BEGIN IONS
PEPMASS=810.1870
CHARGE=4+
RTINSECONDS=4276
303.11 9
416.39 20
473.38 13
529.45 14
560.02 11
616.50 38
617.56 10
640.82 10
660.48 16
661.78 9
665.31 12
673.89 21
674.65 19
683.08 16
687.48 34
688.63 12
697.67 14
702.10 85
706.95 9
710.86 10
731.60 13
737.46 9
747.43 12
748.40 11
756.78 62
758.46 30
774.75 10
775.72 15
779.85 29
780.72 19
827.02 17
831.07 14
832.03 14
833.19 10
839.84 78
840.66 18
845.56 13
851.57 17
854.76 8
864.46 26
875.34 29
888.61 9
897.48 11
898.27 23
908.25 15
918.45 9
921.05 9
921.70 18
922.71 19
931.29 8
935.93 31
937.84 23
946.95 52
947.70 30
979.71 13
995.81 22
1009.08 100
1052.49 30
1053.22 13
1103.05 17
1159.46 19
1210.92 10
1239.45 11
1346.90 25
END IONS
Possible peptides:
1. TLPSPPPEEAH(cam)LPLAGQVPSQLYAASLLQR 0.15
2. (cam)-TLPSPPPEEAHLPLAGQVPSQLYAASLLQR 0.05
3. TLPSPPPE(cam)EAHLPLAGQVPSQLYAASLLQR 0.05
4. TLPSPPPEE(cam)AHLPLAGQVPSQLYAASLLQR 0.05
5. anything else 0.70
Too few site-determining ions to place the modification firmly.
Fragment assignments for the leading candidate:
ion	m/z
y2	303.11
y3	416.39
y4	529.45
y5	616.50
y5 isotope	617.56
y6	687.48
y6 isotope	688.63
y7	758.46
y16++	851.57
y17++	908.25
y8	921.70
b18-H2O++	937.84
b18++	946.95
b21++	1103.05
b22++	1159.46
y12	1346.90

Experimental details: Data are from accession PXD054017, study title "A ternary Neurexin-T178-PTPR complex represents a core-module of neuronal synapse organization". The study covers Mus musculus and Rattus norvegicus. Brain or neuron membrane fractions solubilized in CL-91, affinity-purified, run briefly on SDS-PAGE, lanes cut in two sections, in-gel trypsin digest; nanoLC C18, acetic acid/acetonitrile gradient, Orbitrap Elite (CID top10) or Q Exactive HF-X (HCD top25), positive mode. Recorded for this sample: material: brain membrane fraction; treatment: affinity purification with anti-RTN4R; method: Orbitrap Elite, CID top10. Enzymatic digestion was performed using trypsin. Low-resolution MS/MS; allow 0.5 m/z on fragment masses.